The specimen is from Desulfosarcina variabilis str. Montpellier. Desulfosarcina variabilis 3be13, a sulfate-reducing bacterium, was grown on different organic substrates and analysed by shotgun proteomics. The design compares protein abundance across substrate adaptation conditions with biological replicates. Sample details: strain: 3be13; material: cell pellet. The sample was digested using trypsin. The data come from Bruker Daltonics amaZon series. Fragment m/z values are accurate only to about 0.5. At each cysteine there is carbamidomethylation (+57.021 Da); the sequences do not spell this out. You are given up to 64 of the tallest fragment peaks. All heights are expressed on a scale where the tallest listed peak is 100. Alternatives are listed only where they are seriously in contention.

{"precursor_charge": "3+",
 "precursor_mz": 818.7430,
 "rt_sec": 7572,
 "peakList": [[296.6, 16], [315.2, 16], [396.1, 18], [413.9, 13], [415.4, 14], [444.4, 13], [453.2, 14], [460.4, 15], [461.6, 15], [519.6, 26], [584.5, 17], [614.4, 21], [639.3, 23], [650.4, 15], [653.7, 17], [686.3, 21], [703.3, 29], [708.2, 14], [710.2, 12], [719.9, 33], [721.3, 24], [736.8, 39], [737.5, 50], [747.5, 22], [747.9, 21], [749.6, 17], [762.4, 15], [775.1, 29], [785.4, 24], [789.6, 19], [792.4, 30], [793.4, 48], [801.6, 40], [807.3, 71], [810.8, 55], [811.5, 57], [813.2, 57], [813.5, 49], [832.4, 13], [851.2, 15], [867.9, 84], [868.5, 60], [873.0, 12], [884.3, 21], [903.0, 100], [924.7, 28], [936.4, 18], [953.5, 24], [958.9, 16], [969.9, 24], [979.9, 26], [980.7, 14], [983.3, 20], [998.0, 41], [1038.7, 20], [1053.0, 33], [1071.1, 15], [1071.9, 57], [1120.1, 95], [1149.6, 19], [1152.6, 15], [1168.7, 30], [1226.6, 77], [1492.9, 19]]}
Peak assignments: 903.0 [y(17)++], 1120.1 [y(21)++], 867.9 [y(16)++], 868.5 [b(17)-H2O++], 813.2 [precursor-H2O+++], 792.4 [b(8)], 703.3 [b(7)-H2O], 953.5 [y(18)++], 721.3 [b(7)], 1038.7 [y(9) or b(20)-H2O++], 983.3 [b(19)++], 1149.6 [b(11)], 653.7 [y(12)++], 315.2 [b(3)], 650.4 [b(6)], 832.4 [y(15)++], 444.4 [b(4)-H2O]
Top candidate: SQVFSTAADNQPAVSIHVLQGER
Match probability: 90%
Competing matches: nothing close
PTMs: none | Formula: C105H168N32O36 | Calculated mass: 2453.2299 Da | Error: -9.3 ppm | Matched intensity: 33% | Bond coverage: 8 of 22 | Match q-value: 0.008 | Order not fixed by the main ion series: S1-Q2, F4-S5, D9-Q11, P12-L19, Q20-R23